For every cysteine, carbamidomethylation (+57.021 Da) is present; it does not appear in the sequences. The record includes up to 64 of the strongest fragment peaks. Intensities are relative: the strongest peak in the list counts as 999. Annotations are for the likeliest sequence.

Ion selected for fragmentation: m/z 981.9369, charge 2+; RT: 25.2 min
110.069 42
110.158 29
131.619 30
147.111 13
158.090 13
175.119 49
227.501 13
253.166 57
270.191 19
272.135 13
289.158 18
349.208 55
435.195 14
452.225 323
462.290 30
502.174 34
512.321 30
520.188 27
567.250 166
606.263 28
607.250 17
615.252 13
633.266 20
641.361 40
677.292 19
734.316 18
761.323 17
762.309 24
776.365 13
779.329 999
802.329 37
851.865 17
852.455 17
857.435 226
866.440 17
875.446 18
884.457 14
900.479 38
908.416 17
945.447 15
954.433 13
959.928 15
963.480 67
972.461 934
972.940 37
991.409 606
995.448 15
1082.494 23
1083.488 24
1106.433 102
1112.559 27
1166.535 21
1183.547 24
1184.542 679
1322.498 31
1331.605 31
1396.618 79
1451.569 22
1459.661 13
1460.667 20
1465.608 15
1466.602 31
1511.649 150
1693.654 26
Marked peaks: {"y1": 175.12, "y3": 289.16, "y4": 452.23, "y5": 567.25, "y7": 779.33, "y9": 991.41, "y10": 1106.43, "y12": 1322.50, "y13": 1451.57, "b2": 270.19, "b4": 512.32, "b5": 641.36, "b7": 857.44, "b8": 972.46, "b10": 1184.54, "b12": 1396.62, "b13": 1511.65, "y1-NH3": 158.09, "y3-NH3": 272.14, "y4-NH3": 435.20, "y7-H2O": 761.32, "y7-NH3": 762.31, "b2-NH3": 253.17, "b10-H2O": 1166.54, "precursor-H2O 2+": 972.94}
Best candidate: IRLEETDDPDPDDYGGR
Assignment confidence: very strong, 99%
Theoretical neutral mass: 1961.8603 Da; Precursor error: -0.5 ppm; Matched intensity: 83%; Bonds covered: 10 of 16; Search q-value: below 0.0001; Residues whose order the peaks leave open: I1-R2, L3-E4, T6-D7, P9-D10, P11-D12

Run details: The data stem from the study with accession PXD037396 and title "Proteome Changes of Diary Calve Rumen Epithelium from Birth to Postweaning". Sample organism: Bos taurus. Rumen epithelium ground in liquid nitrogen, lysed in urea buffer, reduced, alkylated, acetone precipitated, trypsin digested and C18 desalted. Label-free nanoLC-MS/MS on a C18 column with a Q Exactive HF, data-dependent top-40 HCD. Recorded for this sample: strain: Holstein; material: rumen epithelium. Peptides were generated by digestion with trypsin. Mass spectrometer: Q Exactive HF. Fragmentation method: HCD.